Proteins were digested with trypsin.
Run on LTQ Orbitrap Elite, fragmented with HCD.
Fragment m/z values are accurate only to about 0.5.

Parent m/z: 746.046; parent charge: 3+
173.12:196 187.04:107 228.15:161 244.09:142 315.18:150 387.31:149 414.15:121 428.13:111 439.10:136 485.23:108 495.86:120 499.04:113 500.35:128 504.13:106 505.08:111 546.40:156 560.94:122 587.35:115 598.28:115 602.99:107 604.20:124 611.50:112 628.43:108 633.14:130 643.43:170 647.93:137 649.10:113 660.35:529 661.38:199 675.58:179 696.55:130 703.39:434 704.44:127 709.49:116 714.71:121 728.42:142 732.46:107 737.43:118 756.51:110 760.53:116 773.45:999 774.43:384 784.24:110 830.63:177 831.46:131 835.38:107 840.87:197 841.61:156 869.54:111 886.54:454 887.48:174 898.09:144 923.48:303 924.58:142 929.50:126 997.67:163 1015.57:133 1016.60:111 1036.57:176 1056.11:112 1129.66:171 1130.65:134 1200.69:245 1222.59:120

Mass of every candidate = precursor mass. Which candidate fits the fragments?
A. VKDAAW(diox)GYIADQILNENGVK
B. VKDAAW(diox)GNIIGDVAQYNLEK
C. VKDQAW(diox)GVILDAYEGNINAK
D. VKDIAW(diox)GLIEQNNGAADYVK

The answer is A.

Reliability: good
Ions assigned: {"y5": 546.40, "y6 +N": 660.35, "y7 +L": 773.45, "y7(2+)": 387.31, "y8 +I": 886.54, "y10 +DQ": 1129.66, "y11 +A": 1200.69, "b5": 485.23, "b6 +W(diox)": 703.39, "b7 +G": 760.53, "b8 +Y": 923.48, "b9 +I": 1036.57, "b11 +AD": 1222.59, "y8-NH3": 869.54, "b11-H2O(2+)": 602.99, "a3": 315.18, "b2 or y2-H2O": 228.15, "b13(2+) or a7": 732.46, "y6 13C": 661.38, "b6 13C": 704.44, "y7 13C": 774.43, "y8 13C": 887.48, "b8 13C": 924.58, "y10 13C": 1130.65}